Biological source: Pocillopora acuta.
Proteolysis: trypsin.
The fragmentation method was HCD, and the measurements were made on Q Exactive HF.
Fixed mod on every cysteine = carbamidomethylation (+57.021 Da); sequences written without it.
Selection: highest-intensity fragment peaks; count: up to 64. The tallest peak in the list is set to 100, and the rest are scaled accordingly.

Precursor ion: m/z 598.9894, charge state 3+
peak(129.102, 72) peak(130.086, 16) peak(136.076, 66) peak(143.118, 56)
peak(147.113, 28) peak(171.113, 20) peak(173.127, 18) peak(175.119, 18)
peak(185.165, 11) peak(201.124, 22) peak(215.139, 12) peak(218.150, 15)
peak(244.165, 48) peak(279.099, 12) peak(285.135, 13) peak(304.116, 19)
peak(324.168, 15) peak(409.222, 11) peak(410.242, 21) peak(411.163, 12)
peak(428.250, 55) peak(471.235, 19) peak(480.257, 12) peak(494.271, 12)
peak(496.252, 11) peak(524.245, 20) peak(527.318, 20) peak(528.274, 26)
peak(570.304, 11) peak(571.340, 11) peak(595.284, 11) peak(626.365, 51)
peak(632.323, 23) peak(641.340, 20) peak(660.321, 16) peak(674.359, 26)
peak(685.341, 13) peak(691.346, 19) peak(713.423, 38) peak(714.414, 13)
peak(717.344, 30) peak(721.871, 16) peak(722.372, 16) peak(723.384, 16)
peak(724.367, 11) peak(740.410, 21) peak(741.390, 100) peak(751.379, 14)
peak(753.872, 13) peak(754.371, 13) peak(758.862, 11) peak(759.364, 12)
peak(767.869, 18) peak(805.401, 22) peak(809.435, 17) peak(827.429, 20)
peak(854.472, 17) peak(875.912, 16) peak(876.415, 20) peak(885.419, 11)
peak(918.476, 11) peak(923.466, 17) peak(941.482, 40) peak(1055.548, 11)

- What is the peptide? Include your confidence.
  {"GLSVHFVSNIDGTHLAK": 0.99}

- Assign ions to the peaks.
  - 741.39: y7+
- 129.10: y1-H2O+
- 143.12: a2+
- 626.37: y6+
- 941.48: b9+
- 147.11: y1+
- 528.27: y10++
- 201.12: y2-NH3+
- 740.41: b7+
- 641.34: b6+
- 171.11: b2+
- 471.24: internal SVHF
- 923.47: b9-H2O+
- 854.47: y8+
- 809.44: b8-H2O+
- 130.09: y1-NH3+
- 723.38: y7-H2O+
- 324.17: internal SVH
- 218.15: y2+
- 494.27: b5+
- 411.16: internal DGTH
- 409.22: internal GTHL
- 724.37: y7-NH3+
- 1055.55: y10+